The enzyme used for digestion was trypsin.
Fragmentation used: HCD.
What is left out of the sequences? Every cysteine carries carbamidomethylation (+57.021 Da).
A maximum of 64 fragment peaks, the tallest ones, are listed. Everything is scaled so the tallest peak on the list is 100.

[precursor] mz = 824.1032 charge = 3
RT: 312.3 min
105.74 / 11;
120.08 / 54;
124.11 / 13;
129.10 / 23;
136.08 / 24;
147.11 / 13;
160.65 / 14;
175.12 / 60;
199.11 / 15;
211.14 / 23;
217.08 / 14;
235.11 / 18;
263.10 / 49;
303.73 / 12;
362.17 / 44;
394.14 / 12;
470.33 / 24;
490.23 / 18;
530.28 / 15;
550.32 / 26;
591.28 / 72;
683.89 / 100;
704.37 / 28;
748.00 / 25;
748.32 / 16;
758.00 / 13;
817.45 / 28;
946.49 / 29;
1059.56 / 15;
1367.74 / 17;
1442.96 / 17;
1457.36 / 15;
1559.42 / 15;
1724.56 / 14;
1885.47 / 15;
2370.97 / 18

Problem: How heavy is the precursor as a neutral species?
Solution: 2469.288 Da, where the mass equals 3 times (m/z − 1.00728).

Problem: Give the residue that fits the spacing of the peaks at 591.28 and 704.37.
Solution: With a residue mass of 113.08, leucine or isoleucine (L/I) matches the gap of 113.09.

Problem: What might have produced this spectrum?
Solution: DFVLNCEILPPLLELLTNSNR - 0.99

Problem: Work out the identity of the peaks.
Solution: y12²⁺ 683.89 | y5 591.28 | y1 175.12 | imm(F) 120.08 | b2 263.10 | b3 362.17 | y8 946.49 | y6 704.37 | y7 817.45 | int(PPLLE) 550.32 | int(LP) 211.14 | y4 490.23 | a2 235.11

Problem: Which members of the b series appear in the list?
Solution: b2 and b3.

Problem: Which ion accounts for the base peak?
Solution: That's y12²⁺ at m/z 683.89, in other words the last 12 residues (PPLLELLTNSNR), charge 2+.